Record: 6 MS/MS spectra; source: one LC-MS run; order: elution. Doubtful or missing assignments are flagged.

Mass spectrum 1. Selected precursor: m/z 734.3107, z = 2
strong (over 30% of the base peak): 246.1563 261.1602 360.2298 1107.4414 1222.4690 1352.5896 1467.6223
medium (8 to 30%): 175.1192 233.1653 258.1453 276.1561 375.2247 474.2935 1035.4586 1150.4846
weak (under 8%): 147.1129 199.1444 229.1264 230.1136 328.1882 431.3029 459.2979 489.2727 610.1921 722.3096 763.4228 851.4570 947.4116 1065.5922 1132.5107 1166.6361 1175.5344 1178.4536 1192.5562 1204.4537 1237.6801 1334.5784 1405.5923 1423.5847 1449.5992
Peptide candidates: no peptide assigned

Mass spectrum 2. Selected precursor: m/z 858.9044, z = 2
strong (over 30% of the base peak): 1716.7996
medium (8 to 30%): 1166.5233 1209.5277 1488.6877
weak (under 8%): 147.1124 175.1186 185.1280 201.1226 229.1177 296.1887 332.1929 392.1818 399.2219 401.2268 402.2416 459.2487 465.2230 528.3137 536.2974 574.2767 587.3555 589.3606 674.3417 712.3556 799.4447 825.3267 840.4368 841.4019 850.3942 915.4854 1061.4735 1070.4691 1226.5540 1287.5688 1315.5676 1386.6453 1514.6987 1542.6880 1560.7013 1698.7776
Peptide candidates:
1. VEYVPNYMAPEVQR with a sodium ion in place of a proton (+21.982 Da); the site is not settled	about even
Peak identities: 175.1186 is y1 | 201.1226 is a2 | 229.1177 is b2 | 392.1818 is b3 | 402.2416 is y3 | 850.3942 is precursor-NH3²⁺ | 1209.5277 is y10-NH3 | 1226.5540 is y10 | 1287.5688 is a11 | 1315.5676 is b11 | 1488.6877 is y12 | 1514.6987 is a13 | 1542.6880 is b13 | 1716.7996 is precursor

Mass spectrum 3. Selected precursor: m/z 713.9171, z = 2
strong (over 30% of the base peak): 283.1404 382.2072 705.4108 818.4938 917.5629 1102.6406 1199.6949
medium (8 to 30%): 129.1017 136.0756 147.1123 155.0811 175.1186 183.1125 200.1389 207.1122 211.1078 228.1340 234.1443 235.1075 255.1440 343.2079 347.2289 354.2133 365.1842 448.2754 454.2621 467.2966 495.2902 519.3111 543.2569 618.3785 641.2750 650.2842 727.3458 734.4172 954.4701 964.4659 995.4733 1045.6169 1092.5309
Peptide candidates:
1. LNPGQVISVATLSK	almost certain
Peak identities: 129.1017 is y1-H2O | 147.1123 is y1 | 155.0811 is internal PG | 200.1389 is a2 | 211.1078 is b2-NH3 | 228.1340 is b2 | 234.1443 is y2 | 283.1404 is internal PGQ | 347.2289 is y3 | 354.2133 is a4 | 365.1842 is b4-NH3 | 382.2072 is b4 | 448.2754 is y4 | 495.2902 is internal PGQVI | 519.3111 is y5 | 618.3785 is y6 | 705.4108 is y7 | 818.4938 is y8 | 917.5629 is y9 | 1045.6169 is y10 | 1102.6406 is y11 | 1199.6949 is y12

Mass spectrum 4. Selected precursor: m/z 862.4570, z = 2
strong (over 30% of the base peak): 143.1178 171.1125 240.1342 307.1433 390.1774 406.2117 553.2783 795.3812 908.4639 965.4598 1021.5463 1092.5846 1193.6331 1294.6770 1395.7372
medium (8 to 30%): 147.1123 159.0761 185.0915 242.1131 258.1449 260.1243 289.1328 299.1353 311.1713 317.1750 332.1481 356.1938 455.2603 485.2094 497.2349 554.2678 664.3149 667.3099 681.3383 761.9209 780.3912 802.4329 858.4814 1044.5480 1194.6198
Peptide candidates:
1. GISATTTALLNQFVC(+57.02)K	almost certain
Peak identities: 143.1178 is a2 | 147.1123 is y1 | 159.0761 is internal SA | 171.1125 is b2 | 240.1342 is b3-H2O | 242.1131 is internal SAT-H2O | 258.1449 is b3 | 260.1243 is internal SAT | 289.1328 is y2-H2O | 307.1433 is y2 | 311.1713 is b4-H2O | 356.1938 is internal LNQ | 390.1774 is internal NQF | 406.2117 is y3 | 553.2783 is y4 | 664.3149 is y5-NH3 | 681.3383 is y5 | 795.3812 is y6 | 908.4639 is y7 | 1021.5463 is y8 | 1092.5846 is y9 | 1193.6331 is y10 | 1294.6770 is y11 | 1395.7372 is y12

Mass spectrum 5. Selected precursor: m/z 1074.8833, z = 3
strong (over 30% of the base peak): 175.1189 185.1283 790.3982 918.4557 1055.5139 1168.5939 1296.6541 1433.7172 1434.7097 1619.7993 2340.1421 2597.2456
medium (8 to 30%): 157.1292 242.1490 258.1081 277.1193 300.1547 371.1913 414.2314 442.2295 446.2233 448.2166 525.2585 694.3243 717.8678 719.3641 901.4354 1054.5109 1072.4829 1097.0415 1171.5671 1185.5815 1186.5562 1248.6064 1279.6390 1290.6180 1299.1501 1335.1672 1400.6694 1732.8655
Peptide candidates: no confident match

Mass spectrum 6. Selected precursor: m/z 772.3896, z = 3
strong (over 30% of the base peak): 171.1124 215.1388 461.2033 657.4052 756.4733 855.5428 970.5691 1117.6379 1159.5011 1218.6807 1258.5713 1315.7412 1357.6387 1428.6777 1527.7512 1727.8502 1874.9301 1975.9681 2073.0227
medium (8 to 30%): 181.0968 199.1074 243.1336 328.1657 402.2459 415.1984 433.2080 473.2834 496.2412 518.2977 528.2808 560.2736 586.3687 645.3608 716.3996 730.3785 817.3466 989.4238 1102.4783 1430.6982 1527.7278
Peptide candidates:
1. LEPTFSLVAVVGLGDNNAGYEK, carrying a sodium ion in place of a proton (+21.982 Da) at an undetermined site	highly likely
Peak identities: 171.1124 is internal VA | 181.0968 is internal PT-H2O | 199.1074 is internal PT | 215.1388 is a2 | 243.1336 is b2 | 433.2080 is internal PTFS | 496.2412 is y4 | 645.3608 is internal PTFSLV | 1102.4783 is y10 | 1159.5011 is y11 | 1258.5713 is y12 | 1357.6387 is y13 | 1428.6777 is y14 | 1527.7512 is y15 | 1727.8502 is y17 | 1874.9301 is y18 | 1975.9681 is y19 | 2073.0227 is y20

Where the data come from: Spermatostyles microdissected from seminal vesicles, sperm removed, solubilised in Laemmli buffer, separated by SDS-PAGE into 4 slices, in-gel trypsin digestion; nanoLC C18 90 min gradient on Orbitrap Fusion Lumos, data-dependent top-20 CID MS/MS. Experimental condition: organism: Cuerna striata; material: spermatostyles (pooled from several males); extract: SDS-PAGE gel slice, in-gel tryptic digest; fraction: gel slice 4. The enzyme used for digestion was trypsin. These spectra were measured on Orbitrap Fusion Lumos.